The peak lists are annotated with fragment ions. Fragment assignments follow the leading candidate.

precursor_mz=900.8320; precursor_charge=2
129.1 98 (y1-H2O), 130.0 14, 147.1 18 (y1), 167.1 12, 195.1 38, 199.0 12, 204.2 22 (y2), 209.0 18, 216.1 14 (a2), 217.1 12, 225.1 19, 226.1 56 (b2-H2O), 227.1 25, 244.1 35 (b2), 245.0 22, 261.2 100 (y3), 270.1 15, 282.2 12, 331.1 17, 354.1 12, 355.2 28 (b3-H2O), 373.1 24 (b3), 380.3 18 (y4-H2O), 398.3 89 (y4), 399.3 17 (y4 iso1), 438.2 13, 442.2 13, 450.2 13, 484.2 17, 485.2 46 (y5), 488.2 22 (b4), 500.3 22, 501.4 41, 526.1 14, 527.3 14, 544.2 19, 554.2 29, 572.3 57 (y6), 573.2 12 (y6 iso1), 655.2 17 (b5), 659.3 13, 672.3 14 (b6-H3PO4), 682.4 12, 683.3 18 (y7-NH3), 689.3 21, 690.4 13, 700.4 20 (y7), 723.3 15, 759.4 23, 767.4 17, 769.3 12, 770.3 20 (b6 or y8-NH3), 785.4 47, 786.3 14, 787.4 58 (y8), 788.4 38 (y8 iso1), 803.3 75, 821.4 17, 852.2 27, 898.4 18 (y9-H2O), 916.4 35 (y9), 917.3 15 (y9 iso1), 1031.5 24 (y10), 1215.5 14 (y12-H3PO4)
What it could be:
  KDEDS(+79.97)DDESQSSHGGK | probable, 95%
  KDEDSDDES(+79.97)QSSHGGK | unlikely, 5%
Mods: phosphorylation on S5 | Molecular formula: C65H102N21O37P | Monoisotopic mass: 1799.6483 Da | Bonds covered: 14 of 15 | Species: Mus musculus | Precursor neutral mass: 1799.649 Da

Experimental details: The analysed material came from Mus musculus. Instrument used: Orbitrap Fusion Lumos. Fragment tolerance: 0.5 m/z.